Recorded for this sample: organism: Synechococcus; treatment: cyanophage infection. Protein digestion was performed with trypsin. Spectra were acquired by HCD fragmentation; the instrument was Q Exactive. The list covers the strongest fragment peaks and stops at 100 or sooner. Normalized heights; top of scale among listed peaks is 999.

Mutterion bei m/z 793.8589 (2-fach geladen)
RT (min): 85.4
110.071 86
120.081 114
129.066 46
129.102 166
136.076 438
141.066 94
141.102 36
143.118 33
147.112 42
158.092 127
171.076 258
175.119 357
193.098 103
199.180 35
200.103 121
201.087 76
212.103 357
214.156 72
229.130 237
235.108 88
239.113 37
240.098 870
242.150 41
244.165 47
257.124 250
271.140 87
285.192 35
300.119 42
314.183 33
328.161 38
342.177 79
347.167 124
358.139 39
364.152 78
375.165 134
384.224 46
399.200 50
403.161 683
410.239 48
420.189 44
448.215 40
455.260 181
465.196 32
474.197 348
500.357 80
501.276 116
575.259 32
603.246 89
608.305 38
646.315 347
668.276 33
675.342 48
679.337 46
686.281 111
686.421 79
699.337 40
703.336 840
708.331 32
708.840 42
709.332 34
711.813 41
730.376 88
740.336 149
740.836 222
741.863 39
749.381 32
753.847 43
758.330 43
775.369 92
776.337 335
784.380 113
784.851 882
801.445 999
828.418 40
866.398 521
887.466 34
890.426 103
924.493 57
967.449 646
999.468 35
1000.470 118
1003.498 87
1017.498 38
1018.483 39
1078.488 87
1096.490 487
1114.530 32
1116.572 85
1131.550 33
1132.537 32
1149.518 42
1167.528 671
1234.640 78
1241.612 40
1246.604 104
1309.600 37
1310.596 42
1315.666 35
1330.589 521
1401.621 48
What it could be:
- [+57.0215]-QAYAETYGPTTGDR (prob. 0.30)
Precursor neutral mass: 1585.703 Da
Ions assigned:
imm. Y 136.076
a1 158.092
y1 175.119
internal AE 201.087
a2 229.130
internal AY 235.108
b2-18 239.113
b2-17 240.098
b2 257.124
y3 347.167
internal YAE 364.152
b3-17 403.161
b3 420.189
y4 448.215
internal YAET 465.196
b4-17 474.197
y11-18^2 575.259
b5-17 603.246
y6 646.315
y7 703.336
parent-18^2 784.851
y8 866.398
y9 967.449
y10-18 1078.488
y10 1096.490
y11-18 1149.518
y11 1167.528
y12 1330.589
y13 1401.621